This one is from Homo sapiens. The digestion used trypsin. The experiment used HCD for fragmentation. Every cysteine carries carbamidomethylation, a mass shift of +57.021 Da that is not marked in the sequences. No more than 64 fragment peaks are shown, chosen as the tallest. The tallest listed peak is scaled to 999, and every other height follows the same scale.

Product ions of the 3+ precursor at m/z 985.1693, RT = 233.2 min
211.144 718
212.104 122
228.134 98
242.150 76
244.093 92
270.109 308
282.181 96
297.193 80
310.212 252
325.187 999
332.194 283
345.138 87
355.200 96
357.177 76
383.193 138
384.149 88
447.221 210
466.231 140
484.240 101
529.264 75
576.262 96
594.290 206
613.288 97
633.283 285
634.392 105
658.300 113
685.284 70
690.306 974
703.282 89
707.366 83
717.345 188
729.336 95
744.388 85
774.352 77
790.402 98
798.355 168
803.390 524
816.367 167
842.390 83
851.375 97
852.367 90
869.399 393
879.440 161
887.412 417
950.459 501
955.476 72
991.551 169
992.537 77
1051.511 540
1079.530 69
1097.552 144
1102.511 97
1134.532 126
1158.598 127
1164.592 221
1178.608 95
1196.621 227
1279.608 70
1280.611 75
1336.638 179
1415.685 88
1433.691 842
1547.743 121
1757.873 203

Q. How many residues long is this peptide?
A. Number of residues: 29.

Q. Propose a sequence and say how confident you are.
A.
- GTAETDQLAPIVPLNPGDLTFLGGEDGQK: 0.99

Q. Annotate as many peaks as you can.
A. PI internal = 211.14, b(3)-H2O = 212.10, LN internal = 228.13, QL internal = 242.15, DQ internal = 244.09, PGD internal = 270.11, LAP internal = 282.18, PIV internal = 310.21, PLN internal = 325.19, y(3) = 332.19, TDQ internal = 345.14, DQL internal = 357.18, PGDL internal = 383.19, NPGD internal = 384.15, y(4) = 447.22, PGDLT internal = 484.24, y(5) = 576.26, PLNPGD internal = 594.29, y(6) = 633.28, PIVPLN internal = 634.39, b(7)-H2O = 685.28, y(7) = 690.31, y(14)(2+) = 717.35, b(8)-H2O = 798.36, y(8) = 803.39, b(8) = 816.37, b(9)-H2O = 869.40, y(17)(2+) = 879.44, b(9) = 887.41, y(9) = 950.46, y(10) = 1051.51, b(11)-H2O = 1079.53, b(11) = 1097.55, y(11) = 1164.59, b(12)-H2O = 1178.61, b(12) = 1196.62, y(12) = 1279.61, y(12)+i = 1280.61, y(13) = 1336.64, y(14)-H2O = 1415.69, y(14) = 1433.69, y(15) = 1547.74, y(17) = 1757.87

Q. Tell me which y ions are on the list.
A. y3, y4, y5, y6, y7, y8, y9, y10, y11, y12, y13, y14, y15 and y17.

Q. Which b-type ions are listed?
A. b8, b9, b11 and b12.

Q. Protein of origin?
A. Mediator of RNA polymerase II transcription subunit 12 (MED12, Q93074), residues 786 to 814.